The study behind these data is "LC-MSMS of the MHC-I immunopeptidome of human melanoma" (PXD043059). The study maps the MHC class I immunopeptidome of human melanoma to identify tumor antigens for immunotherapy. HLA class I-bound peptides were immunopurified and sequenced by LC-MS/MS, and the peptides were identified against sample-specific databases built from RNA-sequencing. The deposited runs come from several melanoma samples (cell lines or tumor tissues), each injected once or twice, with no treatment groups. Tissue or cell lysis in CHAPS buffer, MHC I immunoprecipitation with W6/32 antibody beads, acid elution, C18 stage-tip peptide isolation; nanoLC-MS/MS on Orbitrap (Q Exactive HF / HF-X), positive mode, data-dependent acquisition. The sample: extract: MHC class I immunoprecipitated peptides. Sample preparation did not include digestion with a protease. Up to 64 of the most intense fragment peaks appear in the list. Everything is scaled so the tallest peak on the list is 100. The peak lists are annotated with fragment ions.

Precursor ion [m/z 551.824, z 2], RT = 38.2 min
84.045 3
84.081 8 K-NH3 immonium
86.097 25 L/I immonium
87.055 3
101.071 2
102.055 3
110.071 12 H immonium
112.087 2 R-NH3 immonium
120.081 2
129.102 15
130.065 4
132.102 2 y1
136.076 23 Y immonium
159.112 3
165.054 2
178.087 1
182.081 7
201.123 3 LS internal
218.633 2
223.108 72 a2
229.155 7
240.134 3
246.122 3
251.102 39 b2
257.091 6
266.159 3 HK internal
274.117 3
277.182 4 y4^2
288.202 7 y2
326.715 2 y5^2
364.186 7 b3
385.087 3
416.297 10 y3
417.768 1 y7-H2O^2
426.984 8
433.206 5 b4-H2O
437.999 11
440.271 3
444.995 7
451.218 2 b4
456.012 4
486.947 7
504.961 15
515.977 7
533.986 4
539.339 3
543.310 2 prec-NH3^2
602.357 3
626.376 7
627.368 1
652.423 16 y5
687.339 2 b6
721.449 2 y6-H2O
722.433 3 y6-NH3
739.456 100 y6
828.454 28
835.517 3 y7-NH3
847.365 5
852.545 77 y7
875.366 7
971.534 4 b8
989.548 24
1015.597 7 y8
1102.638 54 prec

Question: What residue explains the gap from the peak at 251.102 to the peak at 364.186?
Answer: The step is 113.084; leucine or isoleucine (L/I) has residue mass 113.084 and matches it.

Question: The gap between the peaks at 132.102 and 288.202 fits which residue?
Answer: A gap of 156.100 fits arginine (R), residue mass 156.101.

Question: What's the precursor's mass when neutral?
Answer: Neutral mass: 1101.633 Da; formula: (m/z − 1.00728) × 2.

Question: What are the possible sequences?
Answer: SYLSVHKRI (prob. 0.99)

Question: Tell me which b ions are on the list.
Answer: b2, b3, b4, b6 and b8.